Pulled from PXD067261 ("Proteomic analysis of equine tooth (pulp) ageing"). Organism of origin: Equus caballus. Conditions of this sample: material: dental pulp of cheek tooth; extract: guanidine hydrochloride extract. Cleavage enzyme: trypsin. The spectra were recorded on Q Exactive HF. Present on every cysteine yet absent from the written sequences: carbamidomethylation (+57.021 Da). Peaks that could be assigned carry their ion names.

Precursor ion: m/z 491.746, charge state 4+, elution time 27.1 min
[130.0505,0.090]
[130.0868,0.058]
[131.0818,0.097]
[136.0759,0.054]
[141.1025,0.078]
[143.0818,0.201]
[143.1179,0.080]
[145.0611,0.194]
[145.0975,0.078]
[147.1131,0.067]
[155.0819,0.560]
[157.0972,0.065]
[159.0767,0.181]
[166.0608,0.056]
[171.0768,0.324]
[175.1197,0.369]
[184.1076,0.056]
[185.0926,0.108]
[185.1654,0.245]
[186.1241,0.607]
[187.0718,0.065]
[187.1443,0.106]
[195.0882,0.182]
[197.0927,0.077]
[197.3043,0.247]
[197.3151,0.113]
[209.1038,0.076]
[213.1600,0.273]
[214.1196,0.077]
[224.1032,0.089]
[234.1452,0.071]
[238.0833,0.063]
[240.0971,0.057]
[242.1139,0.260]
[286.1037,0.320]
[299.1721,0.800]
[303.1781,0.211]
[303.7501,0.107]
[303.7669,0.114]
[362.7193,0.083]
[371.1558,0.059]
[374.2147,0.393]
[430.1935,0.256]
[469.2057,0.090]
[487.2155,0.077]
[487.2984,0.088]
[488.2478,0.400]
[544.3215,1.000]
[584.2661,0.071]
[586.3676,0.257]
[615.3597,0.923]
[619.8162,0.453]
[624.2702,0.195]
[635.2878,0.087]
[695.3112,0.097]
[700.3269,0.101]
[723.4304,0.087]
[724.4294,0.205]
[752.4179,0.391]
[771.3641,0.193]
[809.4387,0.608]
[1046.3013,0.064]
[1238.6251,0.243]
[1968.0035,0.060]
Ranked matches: not identified
Neutral mass: 1962.955 Da